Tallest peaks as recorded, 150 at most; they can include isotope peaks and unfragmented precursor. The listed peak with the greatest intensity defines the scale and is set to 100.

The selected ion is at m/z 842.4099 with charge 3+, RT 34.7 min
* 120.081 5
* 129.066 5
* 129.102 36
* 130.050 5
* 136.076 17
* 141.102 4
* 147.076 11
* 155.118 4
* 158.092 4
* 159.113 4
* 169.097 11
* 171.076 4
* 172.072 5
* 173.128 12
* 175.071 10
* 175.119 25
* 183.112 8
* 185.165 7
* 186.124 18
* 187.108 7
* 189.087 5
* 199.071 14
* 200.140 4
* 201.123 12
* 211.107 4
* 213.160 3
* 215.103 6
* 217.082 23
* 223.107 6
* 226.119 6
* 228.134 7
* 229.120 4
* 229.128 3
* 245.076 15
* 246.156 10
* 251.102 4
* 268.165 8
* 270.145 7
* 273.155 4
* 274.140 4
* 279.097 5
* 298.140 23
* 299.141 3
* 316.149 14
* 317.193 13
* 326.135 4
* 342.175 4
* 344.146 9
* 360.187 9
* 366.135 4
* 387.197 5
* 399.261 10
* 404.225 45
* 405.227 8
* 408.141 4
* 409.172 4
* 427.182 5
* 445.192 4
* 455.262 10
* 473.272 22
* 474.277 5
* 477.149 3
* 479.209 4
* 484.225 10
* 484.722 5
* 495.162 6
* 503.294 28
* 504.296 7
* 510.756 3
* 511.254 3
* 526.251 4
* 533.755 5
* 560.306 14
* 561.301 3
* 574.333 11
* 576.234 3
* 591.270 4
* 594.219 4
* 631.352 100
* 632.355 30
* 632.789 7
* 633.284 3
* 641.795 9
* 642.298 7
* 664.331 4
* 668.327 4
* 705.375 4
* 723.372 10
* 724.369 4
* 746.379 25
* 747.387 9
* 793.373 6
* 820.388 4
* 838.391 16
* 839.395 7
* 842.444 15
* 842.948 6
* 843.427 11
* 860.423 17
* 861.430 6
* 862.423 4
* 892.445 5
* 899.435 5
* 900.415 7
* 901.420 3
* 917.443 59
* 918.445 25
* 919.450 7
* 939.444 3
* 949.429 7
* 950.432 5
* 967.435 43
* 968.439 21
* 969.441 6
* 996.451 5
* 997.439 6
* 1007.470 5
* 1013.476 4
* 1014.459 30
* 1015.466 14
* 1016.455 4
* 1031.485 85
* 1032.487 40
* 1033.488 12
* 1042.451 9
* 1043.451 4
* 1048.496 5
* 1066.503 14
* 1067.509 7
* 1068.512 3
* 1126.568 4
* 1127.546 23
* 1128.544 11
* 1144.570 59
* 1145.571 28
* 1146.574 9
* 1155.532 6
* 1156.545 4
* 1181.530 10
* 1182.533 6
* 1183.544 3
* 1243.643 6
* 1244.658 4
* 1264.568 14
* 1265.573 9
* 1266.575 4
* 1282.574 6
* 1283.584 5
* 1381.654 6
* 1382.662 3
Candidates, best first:
#1 SSGKLSYDEVDTVINGNDGAVSAAR 0.99
PTMs: none
Intensity explained: 85%
Backbone bonds with an ion: 22 of 24
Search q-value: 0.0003
Measured neutral mass: 2524.208 Da
Residues whose order the peaks leave open: G3-K4
Matched peaks:
- 175.12: y1
- 246.16: y2
- 317.19: y3
- 404.23: y4
- 503.29: y5
- 574.33: y6
- 631.35: y7
- 746.38: y8
- 860.42: y9
- 917.44: y10
- 1031.49: y11
- 1144.57: y12
- 1243.64: y13
- 175.07: b2
- 360.19: b4
- 473.27: b5
- 560.31: b6
- 723.37: b7
- 838.39: b8
- 967.44: b9
- 484.23: b9²⁺
- 1066.50: b10
- 533.76: b10²⁺
- 1181.53: b11
- 591.27: b11²⁺
- 1282.57: b12
- 641.80: b12²⁺
- 1381.65: b13
- 158.09: y1-NH3
- 229.13: y2-NH3
- 387.20: y4-NH3
- 899.44: y10-H2O
- 900.42: y10-NH3
- 1013.48: y11-H2O
- 1014.46: y11-NH3
- 1126.57: y12-H2O
- 1127.55: y12-NH3
- 664.33: y14-NH3²⁺
- 342.18: b4-H2O
- 455.26: b5-H2O
- 228.13: b5-H2O²⁺
- 820.39: b8-H2O
- 949.43: b9-H2O
- 1048.50: b10-H2O
- 1264.57: b12-H2O
- 632.79: b12-H2O²⁺
- 147.08: a2
- 939.44: a9
- 129.07: internal-GA
- 159.11: internal-VS-CO
- 169.10: internal-VS-H2O
- 172.07: internal-NG
- 173.13: internal-LS-CO
- 183.11: internal-LS-H2O
- 185.17: internal-VI-CO
- 186.12: internal-GK
- 187.11: internal-VS
- 189.09: internal-DT-CO
- 199.07: internal-DT-H2O
- 201.12: internal-LS
- 211.11: internal-EV-H2O
- 213.16: internal-VI
- 215.10: internal-VD
- 217.08: internal-DT
- 223.11: internal-SY-CO
- 229.12: internal-EV
- 245.08: internal-DE
- 251.10: internal-SY
- 273.16: internal-SGK
- 279.10: internal-YD
- 298.14: internal-VDT-H2O
- 316.15: internal-VDT
- 326.14: internal-DEV-H2O
- 344.15: internal-DEV
- 408.14: internal-YDE
- 445.19: internal-EVDT
- 136.08: Imm-Y
- 299.14: internal-VDT-H2O isotope
- 405.23: y4 isotope
- 474.28: b5 isotope
- 484.72: b9²⁺ isotope
- 504.30: y5 isotope
- 632.36: y7 isotope
- 642.30: b12²⁺ isotope
- 724.37: b7 isotope
- 747.39: y8 isotope
- 839.40: b8 isotope
- 861.43: y9 isotope
- 901.42: y10-NH3 isotope
- 918.45: y10 isotope
- 919.45: y10 2nd isotope
- 950.43: b9-H2O isotope
- 968.44: b9 isotope
- 969.44: b9 2nd isotope
- 1015.47: y11-NH3 isotope
- 1032.49: y11 isotope
- 1033.49: y11 2nd isotope
- 1067.51: b10 isotope
- 1068.51: b10 2nd isotope
- 1128.54: y12-NH3 isotope
- 1145.57: y12 isotope
- 1146.57: y12 2nd isotope
- 1182.53: b11 isotope
- 1183.54: b11 2nd isotope
- 1265.57: b12-H2O isotope
- 1266.58: b12-H2O 2nd isotope
- 1283.58: b12 isotope
- 1382.66: b13 isotope

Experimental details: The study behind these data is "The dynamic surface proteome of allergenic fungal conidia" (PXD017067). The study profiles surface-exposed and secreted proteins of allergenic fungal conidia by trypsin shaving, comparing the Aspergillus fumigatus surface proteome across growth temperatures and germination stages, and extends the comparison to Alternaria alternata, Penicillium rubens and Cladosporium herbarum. Experimental condition: organism: Alternaria alternata; material: resting conidia. Proteins were digested with trypsin. Acquisition instrument: Q Exactive.